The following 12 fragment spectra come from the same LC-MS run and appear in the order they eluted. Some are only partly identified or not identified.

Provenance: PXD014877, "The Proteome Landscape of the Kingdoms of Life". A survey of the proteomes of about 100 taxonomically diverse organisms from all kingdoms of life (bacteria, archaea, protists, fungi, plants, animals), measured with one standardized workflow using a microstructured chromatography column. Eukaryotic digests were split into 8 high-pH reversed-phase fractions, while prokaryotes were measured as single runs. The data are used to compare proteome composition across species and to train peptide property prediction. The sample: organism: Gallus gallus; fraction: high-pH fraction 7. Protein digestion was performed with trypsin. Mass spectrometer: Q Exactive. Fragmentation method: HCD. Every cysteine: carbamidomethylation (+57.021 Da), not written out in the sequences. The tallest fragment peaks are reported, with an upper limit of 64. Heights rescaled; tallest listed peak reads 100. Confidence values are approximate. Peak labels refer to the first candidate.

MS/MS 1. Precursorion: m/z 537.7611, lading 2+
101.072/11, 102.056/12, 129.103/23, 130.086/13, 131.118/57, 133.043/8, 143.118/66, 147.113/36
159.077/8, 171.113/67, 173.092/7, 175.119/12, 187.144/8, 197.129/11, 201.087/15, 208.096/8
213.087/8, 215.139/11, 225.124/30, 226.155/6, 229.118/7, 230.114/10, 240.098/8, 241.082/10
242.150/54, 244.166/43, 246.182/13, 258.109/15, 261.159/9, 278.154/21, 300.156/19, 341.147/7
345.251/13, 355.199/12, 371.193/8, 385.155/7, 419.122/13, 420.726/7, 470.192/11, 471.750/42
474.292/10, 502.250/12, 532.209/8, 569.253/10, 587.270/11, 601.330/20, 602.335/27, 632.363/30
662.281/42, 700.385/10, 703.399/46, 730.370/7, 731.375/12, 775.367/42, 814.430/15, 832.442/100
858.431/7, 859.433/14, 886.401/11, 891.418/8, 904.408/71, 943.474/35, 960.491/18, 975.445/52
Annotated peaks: 147.113 -> y1, 244.166 -> y2, 502.250 -> y4, 662.281 -> y5, 775.367 -> y6, 904.408 -> y7, 975.445 -> y8, 171.113 -> b2, 300.156 -> b3, 129.103 -> y1-H2O, 130.086 -> y1-NH3, 226.155 -> y2-H2O, 355.199 -> y3-H2O, 886.401 -> y7-H2O, 143.118 -> a2, 419.122 -> int(CEE), 532.209 -> int(ELCE), 102.056 -> immonium E, 133.043 -> immonium C(cam)
Candidate sequences:
1. VAELCEEPK, secure, 99%

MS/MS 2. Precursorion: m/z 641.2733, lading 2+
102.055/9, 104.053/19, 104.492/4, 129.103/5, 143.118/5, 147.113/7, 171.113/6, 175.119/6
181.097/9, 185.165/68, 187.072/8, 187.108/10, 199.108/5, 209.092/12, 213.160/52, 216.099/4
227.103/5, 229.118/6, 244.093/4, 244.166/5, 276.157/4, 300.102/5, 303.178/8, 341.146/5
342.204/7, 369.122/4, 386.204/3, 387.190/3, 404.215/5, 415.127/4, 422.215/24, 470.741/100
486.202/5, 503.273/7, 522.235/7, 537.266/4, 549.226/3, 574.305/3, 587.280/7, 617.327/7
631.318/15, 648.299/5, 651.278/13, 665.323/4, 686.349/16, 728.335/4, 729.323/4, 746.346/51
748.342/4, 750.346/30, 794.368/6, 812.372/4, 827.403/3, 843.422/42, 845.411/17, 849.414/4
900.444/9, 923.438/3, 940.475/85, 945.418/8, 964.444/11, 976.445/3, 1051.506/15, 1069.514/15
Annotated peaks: 175.119 -> y1, 522.235 -> y4, 651.278 -> y5, 750.346 -> y6, 849.414 -> y7, 964.444 -> y8, 187.072 -> b2, 587.280 -> y5-CH4SO, 686.349 -> y6-CH4SO, 900.444 -> y8-CH4SO, 300.102 -> b3-H2O, 415.127 -> b4-H2O, 102.055 -> a1, 104.053 -> immonium M
Candidate sequences:
1. EGMDVVEAM(ox)ER, probable, 90%
Likely interfering peptide: IVEPPENVQEK, charge 2, m/z 641.34; its peaks: 147.113 -> y1, 213.160 -> b2, 276.157 -> y2, 342.204 -> b3, 404.215 -> y3, 617.327 -> y5, 843.422 -> y7, 940.475 -> y8, 1069.514 -> y9

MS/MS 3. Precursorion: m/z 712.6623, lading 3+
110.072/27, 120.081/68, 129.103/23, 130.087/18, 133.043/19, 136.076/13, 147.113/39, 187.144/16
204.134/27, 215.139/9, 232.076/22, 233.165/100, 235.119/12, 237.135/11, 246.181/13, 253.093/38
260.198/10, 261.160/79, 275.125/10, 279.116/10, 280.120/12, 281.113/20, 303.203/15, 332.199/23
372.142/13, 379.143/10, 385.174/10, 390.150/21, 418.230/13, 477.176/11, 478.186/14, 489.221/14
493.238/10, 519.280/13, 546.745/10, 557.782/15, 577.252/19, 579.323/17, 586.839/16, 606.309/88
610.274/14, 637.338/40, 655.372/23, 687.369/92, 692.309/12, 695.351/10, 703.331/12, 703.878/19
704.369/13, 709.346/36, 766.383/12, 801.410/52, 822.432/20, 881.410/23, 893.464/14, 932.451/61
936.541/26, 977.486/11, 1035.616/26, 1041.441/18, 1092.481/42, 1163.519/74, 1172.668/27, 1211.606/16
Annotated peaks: 147.113 -> y1, 246.181 -> y2, 637.338 -> y5, 766.383 -> y6, 881.410 -> y7, 1041.441 -> y8, 610.274 -> b5, 709.346 -> b6, 822.432 -> b7, 893.464 -> b8, 129.103 -> y1-H2O, 130.087 -> y1-NH3, 110.072 -> immonium H, 133.043 -> immonium C(cam), 136.076 -> immonium Y
Candidate sequences:
1. QAHLCVLASNCDEPMYVK with an M+1 precursor, favoured, 65%
2. QAHLCVLASDCDEPMYVK, outside chance, 25%
The fragments do not clearly separate these candidates.

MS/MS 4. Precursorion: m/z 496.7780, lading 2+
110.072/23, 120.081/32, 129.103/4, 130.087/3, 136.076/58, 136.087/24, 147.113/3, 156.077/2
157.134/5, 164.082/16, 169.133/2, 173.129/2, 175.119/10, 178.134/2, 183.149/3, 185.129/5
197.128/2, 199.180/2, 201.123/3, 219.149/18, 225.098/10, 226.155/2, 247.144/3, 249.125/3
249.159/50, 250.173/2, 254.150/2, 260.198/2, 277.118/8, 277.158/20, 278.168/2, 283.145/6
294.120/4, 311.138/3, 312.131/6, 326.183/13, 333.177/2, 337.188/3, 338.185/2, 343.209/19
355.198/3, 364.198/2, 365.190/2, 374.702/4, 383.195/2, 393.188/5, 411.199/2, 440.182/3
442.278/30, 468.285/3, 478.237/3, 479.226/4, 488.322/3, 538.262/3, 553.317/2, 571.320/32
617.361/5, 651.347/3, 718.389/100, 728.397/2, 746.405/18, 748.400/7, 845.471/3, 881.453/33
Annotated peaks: 175.119 -> y1, 488.322 -> y4, 617.361 -> y5, 746.405 -> y6, 845.471 -> y7, 247.144 -> b2, 728.397 -> y6-H2O, 365.190 -> y6-NH3++, 219.149 -> a2, 120.081 -> immonium F
Candidate sequences:
1. FVEELLSR, probable, 90%

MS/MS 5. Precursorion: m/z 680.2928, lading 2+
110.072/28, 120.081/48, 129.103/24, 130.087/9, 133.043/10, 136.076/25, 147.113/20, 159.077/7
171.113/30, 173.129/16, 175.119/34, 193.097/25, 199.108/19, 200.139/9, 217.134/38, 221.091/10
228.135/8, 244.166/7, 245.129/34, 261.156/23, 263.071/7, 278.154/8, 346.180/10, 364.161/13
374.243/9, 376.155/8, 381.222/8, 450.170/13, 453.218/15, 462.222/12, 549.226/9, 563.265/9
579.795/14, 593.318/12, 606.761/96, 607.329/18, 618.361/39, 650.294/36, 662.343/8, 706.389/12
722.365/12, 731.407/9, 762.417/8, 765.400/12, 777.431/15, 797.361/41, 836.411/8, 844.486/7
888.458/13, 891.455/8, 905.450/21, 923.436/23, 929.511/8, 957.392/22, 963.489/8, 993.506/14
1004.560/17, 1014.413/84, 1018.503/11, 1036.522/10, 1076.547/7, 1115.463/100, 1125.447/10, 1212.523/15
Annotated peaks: 175.119 -> y1, 563.265 -> y4, 650.294 -> y5, 797.361 -> y6, 957.392 -> y7, 1014.413 -> y8, 1115.463 -> y9, 1212.523 -> y10, 606.761 -> y10++, 245.129 -> b2, 346.180 -> b3, 549.226 -> y9-H2O++, 217.134 -> a2, 159.077 -> int(TG), 171.113 -> int(PT-CO), 199.108 -> int(PT), 120.081 -> immonium F, 133.043 -> immonium C(cam)
Candidate sequences:
1. FPTGCFSICDR, secure, 99%
Likely interfering peptide: HAVWVENSIVQAVPEHPK, charge 3, m/z 680.69; its peaks: 147.113 -> y1, 244.166 -> y2, 381.222 -> y3, 593.318 -> b5, 706.389 -> y6, 722.365 -> b6, 777.431 -> y7, 836.411 -> b7, 923.436 -> b8, 1004.560 -> y9, 1036.522 -> b9

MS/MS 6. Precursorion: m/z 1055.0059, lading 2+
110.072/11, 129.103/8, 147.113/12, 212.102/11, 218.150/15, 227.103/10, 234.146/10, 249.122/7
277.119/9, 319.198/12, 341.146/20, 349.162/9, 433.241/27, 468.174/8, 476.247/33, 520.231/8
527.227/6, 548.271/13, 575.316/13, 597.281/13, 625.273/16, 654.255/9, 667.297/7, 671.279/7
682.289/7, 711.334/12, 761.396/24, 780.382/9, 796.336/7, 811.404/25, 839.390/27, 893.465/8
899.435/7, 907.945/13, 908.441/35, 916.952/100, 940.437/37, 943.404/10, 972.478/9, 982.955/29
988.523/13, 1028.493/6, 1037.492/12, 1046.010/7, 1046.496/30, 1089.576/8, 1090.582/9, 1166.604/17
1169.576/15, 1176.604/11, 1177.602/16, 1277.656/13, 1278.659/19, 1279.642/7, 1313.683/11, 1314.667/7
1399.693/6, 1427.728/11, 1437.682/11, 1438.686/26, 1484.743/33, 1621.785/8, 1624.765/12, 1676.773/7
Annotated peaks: 147.113 -> y1, 218.150 -> y2, 319.198 -> y3, 433.241 -> y4, 548.271 -> y5, 711.334 -> y6, 839.390 -> y8, 940.437 -> y9, 1166.604 -> y11, 1313.683 -> y12, 1427.728 -> y13, 1484.743 -> y14, 1621.785 -> y15, 811.404 -> y15++, 916.952 -> y17++, 277.119 -> b2, 625.273 -> b5, 682.289 -> b6, 796.336 -> b7, 943.404 -> b8, 1169.576 -> b10, 1676.773 -> b15, 129.103 -> y1-H2O, 907.945 -> y17-H2O++, 908.441 -> y17-NH3++, 972.478 -> y18-H2O++, 520.231 -> b9-NH3++, 249.122 -> a2, 597.281 -> a5, 1046.010 -> precursor-H2O++, 1046.496 -> precursor-NH3++, 212.102 -> int(PN), 227.103 -> int(EP), 341.146 -> int(EPN), 349.162 -> int(PNH), 667.297 -> int(PNHGNF), 110.072 -> immonium H
Candidate sequences:
1. FEPNHGNFLLTGAYDNTAK, secure, 99%

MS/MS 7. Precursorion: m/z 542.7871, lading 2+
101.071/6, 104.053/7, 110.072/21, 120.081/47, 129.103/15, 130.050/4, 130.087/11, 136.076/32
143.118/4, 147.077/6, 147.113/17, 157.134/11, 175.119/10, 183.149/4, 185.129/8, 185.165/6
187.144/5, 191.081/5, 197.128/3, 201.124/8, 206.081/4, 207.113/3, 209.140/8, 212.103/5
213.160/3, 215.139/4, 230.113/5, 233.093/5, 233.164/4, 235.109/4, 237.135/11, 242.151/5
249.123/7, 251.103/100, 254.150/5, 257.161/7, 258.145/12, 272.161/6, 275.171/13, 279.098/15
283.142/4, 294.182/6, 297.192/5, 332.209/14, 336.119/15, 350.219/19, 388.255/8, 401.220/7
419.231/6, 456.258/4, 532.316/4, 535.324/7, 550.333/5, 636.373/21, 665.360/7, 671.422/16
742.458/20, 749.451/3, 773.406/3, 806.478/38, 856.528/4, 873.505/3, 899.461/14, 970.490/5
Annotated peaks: 147.113 -> y1, 275.171 -> y2, 388.255 -> y3, 535.324 -> y4, 636.373 -> y5, 749.451 -> y6, 806.478 -> y7, 279.098 -> b2, 336.119 -> b3, 129.103 -> y1-H2O, 130.087 -> y1-NH3, 257.161 -> y2-H2O, 258.145 -> y2-NH3, 251.103 -> a2, 187.144 -> int(LT-CO), 197.128 -> int(LT-H2O), 215.139 -> int(LT), 242.151 -> int(IQ), 249.123 -> int(TF), 254.150 -> int(GLT-H2O), 272.161 -> int(GLT), 419.231 -> int(GLTF), 101.071 -> immonium Q, 120.081 -> immonium F, 136.076 -> immonium Y
Candidate sequences:
1. DYGLTFIQK, secure, 99%

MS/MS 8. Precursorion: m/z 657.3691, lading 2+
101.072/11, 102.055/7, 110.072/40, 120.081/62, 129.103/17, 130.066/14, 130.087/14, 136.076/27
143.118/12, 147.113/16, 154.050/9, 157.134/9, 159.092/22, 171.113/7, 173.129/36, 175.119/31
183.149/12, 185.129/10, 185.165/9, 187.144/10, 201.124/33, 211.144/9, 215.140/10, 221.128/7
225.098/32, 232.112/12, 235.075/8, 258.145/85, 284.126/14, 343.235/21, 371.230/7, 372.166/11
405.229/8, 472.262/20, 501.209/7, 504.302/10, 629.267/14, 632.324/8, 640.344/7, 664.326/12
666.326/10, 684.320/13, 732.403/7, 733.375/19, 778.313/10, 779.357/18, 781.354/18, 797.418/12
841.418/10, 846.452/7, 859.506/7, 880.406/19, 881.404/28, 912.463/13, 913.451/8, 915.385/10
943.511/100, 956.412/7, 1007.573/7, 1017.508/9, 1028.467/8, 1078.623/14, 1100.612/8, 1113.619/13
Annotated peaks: 147.113 -> y1, 632.324 -> y5, 733.375 -> y6, 846.452 -> y7, 943.511 -> y8, 472.262 -> y8++, 1113.619 -> y10, 201.124 -> b2, 258.145 -> b3, 371.230 -> b4, 129.103 -> y1-H2O, 130.087 -> y1-NH3, 173.129 -> a2, 343.235 -> a4, 684.320 -> int(PITDEQ), 101.072 -> immonium Q, 102.055 -> immonium E
Candidate sequences:
1. SLGLPITDEQIK, secure, 99%

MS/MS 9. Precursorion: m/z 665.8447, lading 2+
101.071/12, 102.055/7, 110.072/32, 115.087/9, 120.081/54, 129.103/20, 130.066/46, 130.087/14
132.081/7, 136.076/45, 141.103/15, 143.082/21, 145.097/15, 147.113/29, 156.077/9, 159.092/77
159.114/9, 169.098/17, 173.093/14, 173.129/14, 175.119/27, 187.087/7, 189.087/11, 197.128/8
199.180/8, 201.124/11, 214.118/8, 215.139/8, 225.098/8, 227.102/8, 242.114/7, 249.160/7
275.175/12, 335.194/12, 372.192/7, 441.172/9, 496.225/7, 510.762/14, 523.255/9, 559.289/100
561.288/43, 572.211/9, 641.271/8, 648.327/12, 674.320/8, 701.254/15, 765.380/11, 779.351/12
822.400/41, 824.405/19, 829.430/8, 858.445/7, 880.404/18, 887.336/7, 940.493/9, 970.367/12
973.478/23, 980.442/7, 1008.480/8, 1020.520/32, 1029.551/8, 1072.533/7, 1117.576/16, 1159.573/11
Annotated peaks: 147.113 -> y1, 523.255 -> y5, 824.405 -> y8, 1020.520 -> y10, 510.762 -> y10++, 1117.576 -> y11, 559.289 -> y11++, 143.082 -> b2, 214.118 -> b3, 129.103 -> y1-H2O, 130.087 -> y1-NH3, 115.087 -> a2, 120.081 -> immonium F
Candidate sequences:
1. AAAPPVGMLGFGDK, probable, 90%
Likely interfering peptide: SESHMEWTWGGFPESTK, charge 3, m/z 665.96; its peaks: 335.194 -> y3, 441.172 -> b4, 561.288 -> y5, 572.211 -> b5, 701.254 -> b6, 765.380 -> y7, 822.400 -> y8, 887.336 -> b7, 1008.480 -> y9

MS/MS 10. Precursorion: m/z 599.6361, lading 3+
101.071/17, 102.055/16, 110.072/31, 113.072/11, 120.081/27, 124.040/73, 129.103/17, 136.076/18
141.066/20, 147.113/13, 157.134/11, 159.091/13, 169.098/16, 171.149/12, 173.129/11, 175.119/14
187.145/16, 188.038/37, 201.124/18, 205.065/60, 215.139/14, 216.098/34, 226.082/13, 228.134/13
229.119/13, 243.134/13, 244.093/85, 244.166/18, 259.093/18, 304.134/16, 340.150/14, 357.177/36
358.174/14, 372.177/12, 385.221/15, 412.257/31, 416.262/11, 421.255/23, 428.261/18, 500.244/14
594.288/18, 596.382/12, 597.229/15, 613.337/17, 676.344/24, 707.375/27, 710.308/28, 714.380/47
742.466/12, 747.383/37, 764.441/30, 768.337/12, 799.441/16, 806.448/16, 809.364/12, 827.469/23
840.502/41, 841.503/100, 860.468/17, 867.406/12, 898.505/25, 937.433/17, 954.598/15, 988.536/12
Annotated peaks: 175.119 -> y1, 416.262 -> y4, 676.344 -> y6, 747.383 -> y7, 860.468 -> y8, 988.536 -> y9, 597.229 -> b5, 710.308 -> b6, 937.433 -> b8, 226.082 -> b4-H2O++, 102.055 -> a1, 101.071 -> immonium Q, 110.072 -> immonium H
Candidate sequences:
1. EHDSQIVQIAMEAGLR, secure, 99%

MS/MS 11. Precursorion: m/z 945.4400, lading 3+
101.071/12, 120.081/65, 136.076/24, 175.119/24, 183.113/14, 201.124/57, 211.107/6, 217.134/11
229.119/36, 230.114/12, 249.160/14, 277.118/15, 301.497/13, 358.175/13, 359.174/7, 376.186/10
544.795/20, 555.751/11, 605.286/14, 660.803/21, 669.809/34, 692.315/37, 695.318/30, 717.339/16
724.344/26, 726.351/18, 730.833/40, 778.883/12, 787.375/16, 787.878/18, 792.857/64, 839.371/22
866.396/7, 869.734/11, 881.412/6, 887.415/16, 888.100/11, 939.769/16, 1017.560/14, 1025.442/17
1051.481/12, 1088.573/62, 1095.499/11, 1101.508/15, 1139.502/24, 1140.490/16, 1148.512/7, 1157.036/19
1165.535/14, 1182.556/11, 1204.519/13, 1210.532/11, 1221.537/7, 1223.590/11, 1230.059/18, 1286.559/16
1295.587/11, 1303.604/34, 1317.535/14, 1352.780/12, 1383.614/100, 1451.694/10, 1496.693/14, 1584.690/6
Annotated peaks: 175.119 -> y1, 724.344 -> y5, 839.371 -> y6, 1025.442 -> y7, 1139.502 -> y8, 1286.559 -> y9, 1383.614 -> y10, 692.315 -> y10++, 1496.693 -> y11, 881.412 -> y13++, 1101.508 -> y17++, 1165.535 -> y18++, 1230.059 -> y19++, 1303.604 -> y20++, 229.119 -> b2, 376.186 -> b3, 1210.532 -> b10, 669.809 -> b11++, 1451.694 -> b12, 726.351 -> b12++, 1157.036 -> y18-NH3++, 1221.537 -> y19-NH3++, 211.107 -> b2-H2O, 358.175 -> b3-H2O, 660.803 -> b11-H2O++, 717.339 -> b12-H2O++, 201.124 -> a2, 1182.556 -> a10, 939.769 -> precursor-NH3+++, 230.114 -> int(QT), 277.118 -> int(FE), 359.174 -> int(PFN), 101.071 -> immonium Q, 120.081 -> immonium F
Candidate sequences:
1. EVFEQTTTHHQIPFNWDCEFIR, secure, 99%

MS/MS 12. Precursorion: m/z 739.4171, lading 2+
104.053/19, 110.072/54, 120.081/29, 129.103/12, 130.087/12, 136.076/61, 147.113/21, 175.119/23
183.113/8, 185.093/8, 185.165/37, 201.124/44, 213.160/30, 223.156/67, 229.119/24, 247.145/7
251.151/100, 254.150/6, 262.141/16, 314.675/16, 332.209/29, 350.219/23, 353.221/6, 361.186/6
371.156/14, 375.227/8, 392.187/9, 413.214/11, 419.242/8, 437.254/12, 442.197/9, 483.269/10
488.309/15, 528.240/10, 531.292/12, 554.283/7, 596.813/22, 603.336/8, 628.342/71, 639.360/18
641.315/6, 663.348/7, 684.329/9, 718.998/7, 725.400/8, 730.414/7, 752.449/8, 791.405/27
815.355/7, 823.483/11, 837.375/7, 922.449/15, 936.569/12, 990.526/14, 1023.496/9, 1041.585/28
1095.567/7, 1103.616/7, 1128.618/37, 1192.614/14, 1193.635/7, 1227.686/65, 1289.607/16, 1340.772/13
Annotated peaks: 147.113 -> y1, 262.141 -> y2, 375.227 -> y3, 488.309 -> y4, 603.336 -> y5, 1041.585 -> y9, 1128.618 -> y10, 1227.686 -> y11, 1340.772 -> y12, 251.151 -> b2, 350.219 -> b3, 437.254 -> b4, 663.348 -> b6, 990.526 -> b9, 1103.616 -> b10, 129.103 -> y1-H2O, 130.087 -> y1-NH3, 332.209 -> b3-H2O, 419.242 -> b4-H2O, 223.156 -> a2, 730.414 -> precursor-H2O++, 185.093 -> int(SP), 185.165 -> int(LV-CO), 201.124 -> int(EV-CO), 213.160 -> int(LV), 229.119 -> int(EV), 554.283 -> int(PEVLD), 110.072 -> immonium H
Candidate sequences:
1. HLVSPEVLDLLDK, secure, 99%